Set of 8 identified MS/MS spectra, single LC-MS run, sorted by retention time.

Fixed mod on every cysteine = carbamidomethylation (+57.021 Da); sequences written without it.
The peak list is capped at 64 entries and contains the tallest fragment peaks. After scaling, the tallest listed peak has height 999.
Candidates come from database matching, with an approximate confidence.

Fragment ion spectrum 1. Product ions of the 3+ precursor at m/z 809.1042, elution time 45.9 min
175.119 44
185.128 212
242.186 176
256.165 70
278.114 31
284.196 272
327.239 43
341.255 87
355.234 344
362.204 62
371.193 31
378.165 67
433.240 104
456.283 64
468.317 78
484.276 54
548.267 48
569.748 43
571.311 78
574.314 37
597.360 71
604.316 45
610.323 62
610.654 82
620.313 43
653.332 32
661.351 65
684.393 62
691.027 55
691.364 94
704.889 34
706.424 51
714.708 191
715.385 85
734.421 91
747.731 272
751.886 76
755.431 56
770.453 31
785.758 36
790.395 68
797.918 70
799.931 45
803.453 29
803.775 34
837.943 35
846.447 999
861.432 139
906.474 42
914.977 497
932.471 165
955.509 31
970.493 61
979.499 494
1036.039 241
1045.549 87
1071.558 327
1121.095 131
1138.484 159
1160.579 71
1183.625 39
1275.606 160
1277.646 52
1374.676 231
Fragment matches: y1 +R (175.119); y5 (620.313); y12 2+ (704.889); y14 2+ +GE (797.918); y15 2+ +P (846.447); y16 2+ +H (914.977); y17 2+ +E (979.499); y18 2+ +I (1036.039); y19 2+ +A (1071.558); y19 3+ (714.708); y20 2+ +V (1121.095); y20 3+ (747.731); b2 +AI (185.128); b3 +V (284.196); b4 +A (355.234); b5 +I (468.317); b6 +E (597.360); b7 +H (734.421); y8-H2O (932.471); y9-H2O (1045.549); y17-H2O 2+ (970.493); a4 (327.239); a7 (706.424)
Shortlist:
#1 AIVAIEHPGEVFVISSRPYGQR (fairly high)

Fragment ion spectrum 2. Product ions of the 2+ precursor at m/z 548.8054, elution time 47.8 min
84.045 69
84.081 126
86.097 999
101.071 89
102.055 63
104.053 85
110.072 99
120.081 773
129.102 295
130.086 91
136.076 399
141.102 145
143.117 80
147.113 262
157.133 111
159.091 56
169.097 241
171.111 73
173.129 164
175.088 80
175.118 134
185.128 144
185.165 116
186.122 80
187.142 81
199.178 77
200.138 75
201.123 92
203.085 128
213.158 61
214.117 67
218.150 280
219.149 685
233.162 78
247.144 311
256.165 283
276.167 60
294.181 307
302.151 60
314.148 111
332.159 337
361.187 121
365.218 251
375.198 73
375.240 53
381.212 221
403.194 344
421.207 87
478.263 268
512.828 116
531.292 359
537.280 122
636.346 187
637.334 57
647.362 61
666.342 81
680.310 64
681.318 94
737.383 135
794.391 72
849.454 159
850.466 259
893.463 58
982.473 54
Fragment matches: y1 +K (147.113); y5 (666.342); y6 +A (737.383); y7 +I (850.466); b2 +FV (247.144); y1-H2O (129.102); y1-NH3 (130.086); a2 (219.149); immonium Q-NH3 (84.045); immonium K-NH3 (84.081); immonium L/I (86.097); immonium Q (101.071); immonium F (120.081); immonium Y (136.076)
Shortlist:
#1 FVIALQDYK (high)

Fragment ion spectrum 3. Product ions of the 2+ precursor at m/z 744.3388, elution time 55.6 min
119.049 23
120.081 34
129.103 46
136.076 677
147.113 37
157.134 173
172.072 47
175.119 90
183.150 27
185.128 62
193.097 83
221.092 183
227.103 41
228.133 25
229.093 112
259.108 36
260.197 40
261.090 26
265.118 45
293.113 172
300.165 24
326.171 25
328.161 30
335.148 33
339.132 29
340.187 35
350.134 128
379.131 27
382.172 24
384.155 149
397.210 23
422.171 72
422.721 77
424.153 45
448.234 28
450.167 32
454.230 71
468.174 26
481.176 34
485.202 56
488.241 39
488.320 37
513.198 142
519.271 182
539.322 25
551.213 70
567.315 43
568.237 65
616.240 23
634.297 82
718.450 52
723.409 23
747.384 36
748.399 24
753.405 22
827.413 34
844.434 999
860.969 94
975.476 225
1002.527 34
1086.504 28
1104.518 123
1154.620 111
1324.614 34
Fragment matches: y1 +R (175.119); y2 +C (335.148); y3 +L (448.234); y4 +A (519.271); y5 +D (634.297); y6 +I (747.384); y7 +P (844.434); y7 2+ (422.721); y8 +M (975.476); y8 2+ (488.241); y9 +E (1104.518); y11 +GY (1324.614); b2 +YG (221.092); b3 +Y (384.155); b4 +E (513.198); y7-NH3 (827.413); y9-H2O (1086.504); a2 (193.097); a4 (485.202); int. AL-CO (157.134); int. AL (185.128); int. EM (261.090); int. YE-CO (265.118); int. YE (293.113); int. PID (326.171); int. GYE (350.134); int. PIDA (397.210); int. YEM (424.153); int. GYEM (481.176); immonium Y (136.076)
Shortlist:
#1 YGYEMPIDALCR (high)

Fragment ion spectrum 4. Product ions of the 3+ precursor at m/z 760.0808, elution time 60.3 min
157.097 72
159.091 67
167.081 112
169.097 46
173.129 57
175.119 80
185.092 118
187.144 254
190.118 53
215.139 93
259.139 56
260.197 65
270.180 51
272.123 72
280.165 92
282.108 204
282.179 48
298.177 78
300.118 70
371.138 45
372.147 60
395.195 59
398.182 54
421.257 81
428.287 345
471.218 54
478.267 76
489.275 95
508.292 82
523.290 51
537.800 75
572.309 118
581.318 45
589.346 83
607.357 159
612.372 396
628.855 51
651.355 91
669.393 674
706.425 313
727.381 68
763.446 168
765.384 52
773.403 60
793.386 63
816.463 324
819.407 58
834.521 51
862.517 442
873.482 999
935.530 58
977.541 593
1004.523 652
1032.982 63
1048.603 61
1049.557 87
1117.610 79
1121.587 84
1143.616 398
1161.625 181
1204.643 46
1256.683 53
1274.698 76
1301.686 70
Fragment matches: y2 +IK (260.197); y4 +PA (428.287); y6 +PS (612.372); y7 +G (669.393); y8 +F (816.463); y9 +G (873.482); y10 +M (1004.523); y11 +I (1117.610); y12 +S (1204.643); y13 +P (1301.686); y13 2+ (651.355); b4 (421.257); b5 +S (508.292); b6 +V (607.357); b7 +V (706.425); b8 +G (763.446); b9 +V (862.517); b10 +D (977.541); b10 2+ (489.275); b11 2+ +P (537.800); b12 +S (1161.625); b12 2+ (581.318); y6-NH3 2+ (298.177); b6-H2O (589.346); b12-H2O (1143.616); b12-H2O 2+ (572.309); b13-H2O 2+ (628.855); a9 (834.521); int. VG (157.097); int. PS-H2O (167.081); int. PA (169.097); int. PS (185.092); int. GVD (272.123); int. DPS-H2O (282.108); int. DPS (300.118)
Shortlist:
#1 IVAHSVVGVDPSIMGFGPSPAIK (high)

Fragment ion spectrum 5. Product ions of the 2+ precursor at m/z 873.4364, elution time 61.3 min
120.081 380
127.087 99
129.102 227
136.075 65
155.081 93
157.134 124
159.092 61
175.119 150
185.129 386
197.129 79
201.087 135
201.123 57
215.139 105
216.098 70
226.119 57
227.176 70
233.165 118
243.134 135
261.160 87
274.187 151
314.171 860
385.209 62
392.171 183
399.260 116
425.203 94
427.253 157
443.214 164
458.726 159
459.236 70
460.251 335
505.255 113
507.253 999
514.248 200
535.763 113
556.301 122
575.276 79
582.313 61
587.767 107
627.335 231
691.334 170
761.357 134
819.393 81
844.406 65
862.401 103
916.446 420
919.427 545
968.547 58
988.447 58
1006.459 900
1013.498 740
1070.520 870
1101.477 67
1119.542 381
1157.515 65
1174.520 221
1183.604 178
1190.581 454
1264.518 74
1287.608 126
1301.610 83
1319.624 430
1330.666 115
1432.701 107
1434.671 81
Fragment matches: y1 +R (175.119); y2 +V (274.187); y4 +GE (460.251); y5 +D (575.276); y6 +W (761.357); y7 +T (862.401); y8 +G (919.427); y9 +S (1006.459); y10 +L (1119.542); y11 +A (1190.581); y12 +E (1319.624); y13 +I (1432.701); b2 +LA (185.129); b3 +E (314.171); b4 +I (427.253); b5 +E (556.301); b6 +A (627.335); y9-H2O (988.447); y12-H2O (1301.610); a2 (157.134); a4 (399.260); int. AE (201.087); int. LS (201.123); int. EI-CO (215.139); int. EI (243.134); int. AEIE (443.214); immonium W (159.092)
Shortlist:
#1 LAEIEALSGTWDGEVR (high)
Looks chimeric with: VKETEEQNTDIFLGPPQWLGCR, charge 3, m/z 873.10; its peaks: y3 (392.171); y4 (505.255); y5 (691.334); y6 (819.393); b7 (844.406); y7 (916.446); y8 (1013.498); y9 (1070.520); b10 (1174.520); y10 (1183.604); b11 (1287.608); y11 (1330.666); b12 (1434.671)

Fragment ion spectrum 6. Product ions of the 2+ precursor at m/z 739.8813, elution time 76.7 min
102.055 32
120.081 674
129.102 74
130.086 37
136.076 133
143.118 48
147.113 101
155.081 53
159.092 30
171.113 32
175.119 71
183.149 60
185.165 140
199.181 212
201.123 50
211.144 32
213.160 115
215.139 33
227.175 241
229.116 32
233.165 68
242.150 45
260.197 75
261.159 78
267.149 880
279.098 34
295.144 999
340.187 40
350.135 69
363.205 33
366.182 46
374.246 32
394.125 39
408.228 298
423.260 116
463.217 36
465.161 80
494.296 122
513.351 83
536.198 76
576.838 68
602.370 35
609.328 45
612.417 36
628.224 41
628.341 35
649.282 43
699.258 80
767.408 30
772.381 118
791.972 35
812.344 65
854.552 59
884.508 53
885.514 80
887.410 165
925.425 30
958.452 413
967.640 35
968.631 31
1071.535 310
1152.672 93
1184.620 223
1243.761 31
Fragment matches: y1 +K (147.113); y2 +I (260.197); y3 +Y (423.260); y4 +A (494.296); y5 +D (609.328); y6 +Y (772.381); y7 +D (887.410); y8 +A (958.452); y9 +L (1071.535); y10 +L (1184.620); b2 +FF (295.144); b3 +L (408.228); y1-H2O (129.102); y1-NH3 (130.086); a2 (267.149); int. LL-CO (199.181); int. LL (227.175); int. FL-CO (233.165); int. FL (261.159); int. DY (279.098); int. ADY (350.135); int. FLL (374.246); int. DYD (394.125); int. LADY (463.217); int. ADYD (465.161); immonium F (120.081); immonium Y (136.076)
Shortlist:
#1 FFLLADYDAYIK (high)

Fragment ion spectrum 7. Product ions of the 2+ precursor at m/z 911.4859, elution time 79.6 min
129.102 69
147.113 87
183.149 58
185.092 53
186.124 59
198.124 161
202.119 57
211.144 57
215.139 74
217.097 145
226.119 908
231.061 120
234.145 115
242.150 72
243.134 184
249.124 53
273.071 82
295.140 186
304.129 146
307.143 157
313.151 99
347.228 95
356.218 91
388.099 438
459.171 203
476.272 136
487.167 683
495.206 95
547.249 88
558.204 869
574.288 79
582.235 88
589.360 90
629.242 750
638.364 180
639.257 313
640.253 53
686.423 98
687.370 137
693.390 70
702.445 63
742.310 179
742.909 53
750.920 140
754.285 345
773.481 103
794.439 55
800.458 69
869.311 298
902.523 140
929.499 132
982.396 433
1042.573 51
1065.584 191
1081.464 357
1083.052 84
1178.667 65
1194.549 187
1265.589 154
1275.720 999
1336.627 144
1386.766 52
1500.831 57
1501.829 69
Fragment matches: y1 +K (147.113); y2 +S (234.145); y3 +L (347.228); y4 +E (476.272); y5 +I (589.360); y6 +L (702.445); y7 +A (773.481); y8 +E (902.523); y9 +Y (1065.584); y10 +L (1178.667); y11 +P (1275.720); y11 2+ (638.364); y13 +PQ (1500.831); y13 2+ (750.920); y14 2+ +S (794.439); b5 (547.249); y1-H2O (129.102); y12-H2O 2+ (693.390); b2-H2O (217.097); b3-H2O (304.129); int. SPQ-H2O (295.140); int. SPQ (313.151); int. LIE (356.218); int. PLYEA (574.288); int. PLYEAL (687.370); y13 13C (1501.829)
Shortlist:
#1 FSSPQPLYEALIELSK (high)

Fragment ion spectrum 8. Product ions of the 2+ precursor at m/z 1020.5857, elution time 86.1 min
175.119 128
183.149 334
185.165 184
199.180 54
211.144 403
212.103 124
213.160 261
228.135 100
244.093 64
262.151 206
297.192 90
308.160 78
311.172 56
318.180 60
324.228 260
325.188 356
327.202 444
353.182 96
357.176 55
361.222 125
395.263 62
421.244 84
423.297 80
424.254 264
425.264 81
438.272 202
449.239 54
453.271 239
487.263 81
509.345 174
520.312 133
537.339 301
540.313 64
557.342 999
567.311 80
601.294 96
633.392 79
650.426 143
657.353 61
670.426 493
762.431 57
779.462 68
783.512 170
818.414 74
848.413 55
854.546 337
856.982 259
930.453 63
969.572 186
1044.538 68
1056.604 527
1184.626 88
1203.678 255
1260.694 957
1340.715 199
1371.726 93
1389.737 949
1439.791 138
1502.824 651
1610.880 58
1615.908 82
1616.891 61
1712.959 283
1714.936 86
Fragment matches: y1 +R (175.119); y2 +S (262.151); y3 +V (361.222); y5 +PV (557.342); y6 +L (670.426); y7 +I (783.512); y8 +A (854.546); y9 +D (969.572); y10 +S (1056.604); y11 +F (1203.678); y12 +G (1260.694); y13 +E (1389.737); y14 +I (1502.824); y15 +I (1615.908); y16 +P (1712.959); y16 2+ (856.982); b2 +VL (213.160); b3 +N (327.202); b4 +P (424.254); b5 +I (537.339); b6 +I (650.426); b7 +E (779.462); y5-NH3 (540.313); y13-H2O (1371.726); b5-NH3 (520.312); b6-NH3 (633.392); a2 (185.165); a5 (509.345); int. PI-CO (183.149); int. PI (211.144); int. NP (212.103); int. LN (228.135); int. PII (324.228); int. LNP (325.188); int. AILP (395.263); int. ILPV (423.297); int. LNPI (438.272); int. PIIE (453.271)
Shortlist:
#1 VLNPIIEGFSDAILPVVSR isolated at M+1 (fairly high)

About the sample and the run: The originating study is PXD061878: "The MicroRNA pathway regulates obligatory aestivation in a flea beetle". Sample from Psylliodes chrysocephalus. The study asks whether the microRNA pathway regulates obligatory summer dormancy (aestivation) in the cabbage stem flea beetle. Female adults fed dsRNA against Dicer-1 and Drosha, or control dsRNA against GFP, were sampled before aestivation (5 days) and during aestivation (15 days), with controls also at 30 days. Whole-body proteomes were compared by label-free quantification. Sample details: material: whole body, adult females (pool of 4). Protein cleavage by trypsin. How were the spectra acquired? On Q Exactive, using HCD.